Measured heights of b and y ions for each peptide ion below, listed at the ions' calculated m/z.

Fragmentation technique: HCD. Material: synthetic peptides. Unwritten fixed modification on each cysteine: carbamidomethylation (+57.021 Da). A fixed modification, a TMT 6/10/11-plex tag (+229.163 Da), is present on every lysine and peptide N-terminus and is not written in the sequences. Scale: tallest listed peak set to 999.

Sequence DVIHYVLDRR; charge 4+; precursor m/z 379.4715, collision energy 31
166.114	290	y2++
175.119	250	y1
223.627	10	y3++
280.169	50	y4++
320.179	230	y7+++
329.703	150	y5++
331.220	140	y2
345.197	719	b1
347.708	150	b4++
411.235	749	y6++
444.266	999	b2
446.247	30	y3
478.774	10	b6++
479.764	390	y7++
536.307	50	y8++
557.350	559	b3
559.331	50	y4
585.841	20	y9++
658.399	30	y5
694.409	40	b4
821.463	20	y6

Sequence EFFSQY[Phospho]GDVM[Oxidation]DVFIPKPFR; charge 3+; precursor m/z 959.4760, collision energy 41
175.119	280	y1
359.213	599	b1
419.240	340	y3
437.279	320	y5++
493.821	110	y6++
506.281	539	b2
616.889	210	y8++
653.350	579	b3
740.382	330	b4
868.440	410	b5
873.551	999	y5
986.635	150	y6
1111.470	70	b6
1133.703	290	y7
1168.491	80	b7
1232.772	120	y8
1283.518	360	b8
1347.799	150	y9

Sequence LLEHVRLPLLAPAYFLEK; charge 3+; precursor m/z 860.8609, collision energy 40
253.163	10	y2++
343.254	519	b1
361.724	230	b4++
376.276	999	y1
411.258	70	b5++
456.338	220	b2
489.308	400	b6++
505.318	629	y2
545.850	90	b7++
548.816	20	y7++
585.381	509	b3
594.377	170	b8++
618.402	569	y3
650.919	500	b9++
707.461	519	b10++
722.440	350	b4
742.979	519	b11++
765.471	539	y4
791.506	180	b12++
821.508	210	b5
827.024	430	b13++
880.537	40	y13++
908.556	270	b14++
928.534	370	y5
930.071	50	y14++
977.609	90	b6
982.090	130	b15++
998.601	130	y15++
999.571	220	y6
1038.632	50	b16++
1063.122	60	y16++
1090.693	50	b7
1096.624	649	y7
1103.153	20	b17++
1119.664	130	y17++
1167.661	190	y8
1280.745	60	y9
1300.830	100	b9
1413.914	100	b10
1484.951	150	b11
1490.882	100	y11
1603.966	40	y12
1653.041	30	b13
1816.105	20	b14

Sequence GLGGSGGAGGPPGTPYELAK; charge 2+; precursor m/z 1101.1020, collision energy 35
287.192	160	b1
376.276	519	y1
400.276	180	b2
447.313	380	y2
457.297	140	b3
514.319	130	b4
560.397	380	y3
601.351	180	b5
651.369	170	y10++
658.372	130	b6
689.440	180	y4
715.394	270	b7
786.431	350	b8
843.452	340	b9
844.446	80	y16++
852.503	60	y5
900.474	999	b10
901.468	200	y18++
949.556	979	y6
997.526	120	b11
1050.603	110	y7
1107.625	110	y8
1151.601	160	b13
1204.677	240	y9
1252.648	440	b14
1301.730	460	y10
1358.752	130	y11
1415.773	200	y12
1486.810	60	y13
1512.764	60	b16
1543.832	40	y14
1600.853	80	y15
1641.807	140	b17
1687.885	30	y16
1744.907	20	y17
1754.891	70	b18
1801.928	50	y18
1825.928	100	b19

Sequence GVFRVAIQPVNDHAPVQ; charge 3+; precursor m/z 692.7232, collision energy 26
147.076	90	y1
246.145	40	y2
343.198	999	y3
414.235	150	y4
486.813	10	b7++
550.843	90	b8++
648.903	40	b10++
705.925	40	b11++
763.438	320	b12++
831.968	300	b13++
867.486	480	b14++
972.619	10	b7
976.485	20	y9
1100.678	20	b8

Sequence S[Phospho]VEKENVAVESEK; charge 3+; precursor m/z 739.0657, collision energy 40
376.276	999	y1
397.169	240	b1
491.772	60	b4++
505.318	290	y2
556.294	90	b5++
592.350	809	y3
613.315	270	b6++
625.280	50	b3
662.849	170	b7++
698.368	160	b8++
721.393	689	y4
795.959	110	y10++
820.461	440	y5
860.480	60	y11++
891.498	529	y6
910.014	50	y12++
982.537	90	b4
990.567	300	y7
1104.610	100	y8
1233.652	70	y9

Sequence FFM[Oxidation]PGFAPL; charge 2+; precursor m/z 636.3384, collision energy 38
229.155	999	y2
300.192	60	y3
377.239	110	b1
524.307	260	b2
671.342	350	b3
825.417	120	b5
972.485	90	b6
1043.522	30	b7

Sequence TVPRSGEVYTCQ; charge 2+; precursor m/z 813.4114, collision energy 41
147.076	312	y1
307.107	437	y2
331.218	718	b1
408.155	73	y3
414.250	62	b6++
430.286	999	b2
478.772	822	b7++
528.306	187	b8++
609.838	229	b9++
660.361	94	b10++
683.440	52	b4
740.377	42	b11++
827.494	52	b6
956.536	583	b7
1055.605	187	b8
1196.536	291	y10
1218.668	62	b9
1295.605	166	y11
1319.716	52	b10

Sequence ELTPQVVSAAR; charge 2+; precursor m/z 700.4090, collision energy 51
175.119	519	y1
246.156	60	y2
317.193	60	y3
359.213	999	b1
404.225	70	y4
472.297	500	b2
503.294	40	y5
573.345	699	b3
602.362	40	y6
730.421	20	y7
798.456	170	b5
827.473	50	y8
897.524	10	b6
1041.605	10	y10

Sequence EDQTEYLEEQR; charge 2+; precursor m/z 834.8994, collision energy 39
175.119	661	y1
303.178	999	y2
359.213	441	b1
474.240	947	b2
602.298	260	b3
703.346	298	b4
832.389	804	b5
837.410	298	y6
995.452	519	b6
1067.500	195	y8
1195.559	389	y9
1237.579	156	b8
1310.586	169	y10
1366.621	182	b9

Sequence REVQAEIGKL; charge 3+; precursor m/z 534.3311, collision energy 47
132.102	30	y1
193.639	180	b1++
258.161	290	b2++
307.695	120	b3++
371.724	519	b4++
386.271	130	b1
407.243	160	b5++
471.764	430	b6++
489.360	180	y2
515.314	110	b2
528.306	30	b7++
546.381	999	y3
556.817	40	b8++
614.382	220	b3
659.465	250	y4
742.441	160	b4
788.508	80	y5
813.478	110	b5
859.545	60	y6
942.521	300	b6
1112.626	80	b8